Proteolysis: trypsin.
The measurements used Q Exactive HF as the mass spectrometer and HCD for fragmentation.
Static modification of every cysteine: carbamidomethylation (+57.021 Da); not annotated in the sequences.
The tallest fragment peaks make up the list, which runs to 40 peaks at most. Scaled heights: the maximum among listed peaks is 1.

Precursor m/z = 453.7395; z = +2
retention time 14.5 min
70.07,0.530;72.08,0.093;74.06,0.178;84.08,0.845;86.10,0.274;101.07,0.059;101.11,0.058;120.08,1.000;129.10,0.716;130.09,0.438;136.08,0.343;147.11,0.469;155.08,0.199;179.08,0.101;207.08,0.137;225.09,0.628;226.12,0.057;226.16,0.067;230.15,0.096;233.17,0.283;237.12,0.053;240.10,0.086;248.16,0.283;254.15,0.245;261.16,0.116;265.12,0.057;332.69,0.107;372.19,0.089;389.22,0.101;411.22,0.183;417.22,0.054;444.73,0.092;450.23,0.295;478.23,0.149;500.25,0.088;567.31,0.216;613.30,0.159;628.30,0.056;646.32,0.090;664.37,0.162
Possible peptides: {"FLEQQNK": "60%"}
Measured neutral mass: 905.464 Da
Identified fragments:
70.07,0.530 [unassigned];72.08,0.093 [unassigned];74.06,0.178 [unassigned];84.08,0.845 [imm(K-NH3)];86.10,0.274 [imm(L/I)];101.07,0.059 [imm(Q)];101.11,0.058 [imm(K)];120.08,1.000 [imm(F)];129.10,0.716 [y1-H2O];130.09,0.438 [y1-NH3];136.08,0.343 [unassigned];147.11,0.469 [y1];155.08,0.199 [unassigned];179.08,0.101 [unassigned];207.08,0.137 [unassigned];225.09,0.628 [unassigned];226.12,0.057 [unassigned];226.16,0.067 [unassigned];230.15,0.096 [unassigned];233.17,0.283 [a2];237.12,0.053 [unassigned];240.10,0.086 [unassigned];248.16,0.283 [unassigned];254.15,0.245 [unassigned];261.16,0.116 [b2];265.12,0.057 [unassigned];332.69,0.107 [unassigned];372.19,0.089 [b3-H2O];389.22,0.101 [y3];411.22,0.183 [unassigned];417.22,0.054 [unassigned];444.73,0.092 [precursor-H2O 2+];450.23,0.295 [unassigned];478.23,0.149 [unassigned];500.25,0.088 [b4-H2O];567.31,0.216 [unassigned];613.30,0.159 [unassigned];628.30,0.056 [b5-H2O];646.32,0.090 [b5];664.37,0.162 [unassigned]